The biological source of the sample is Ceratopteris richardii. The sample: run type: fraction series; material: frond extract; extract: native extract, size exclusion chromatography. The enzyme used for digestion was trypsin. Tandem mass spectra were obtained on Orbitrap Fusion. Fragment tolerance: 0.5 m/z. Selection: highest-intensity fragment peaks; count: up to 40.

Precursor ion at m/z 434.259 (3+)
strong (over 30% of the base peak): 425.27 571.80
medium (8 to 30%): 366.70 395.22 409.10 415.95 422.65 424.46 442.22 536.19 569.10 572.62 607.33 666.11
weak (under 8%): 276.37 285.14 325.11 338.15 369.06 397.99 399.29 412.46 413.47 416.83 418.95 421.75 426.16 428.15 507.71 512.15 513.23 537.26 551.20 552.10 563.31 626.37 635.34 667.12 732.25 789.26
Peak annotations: y4 = 536.19, y5 = 635.34, y6 = 732.25, y6 2+ = 366.70, y7 = 789.26, y7 2+ = 395.22, y9 2+ = 507.71, y10 2+ = 571.80, y11 2+ = 607.33, b5 = 512.15, b6 = 569.10, b6 2+ = 285.14, b7 = 666.11, b7 M+1 = 667.12
Potential peptides:
  SAKPQGPVYLLK (confidence 0.99)
Chemical formula: C61H101N15O16
Calculated monoisotopic mass: 1299.7551 Da
Share of listed intensity explained: 36%
Backbone bonds with an ion: 7 of 11
Measured neutral mass: 1299.755 Da
Stretches of unproven order: P4-Q5, Y9-K12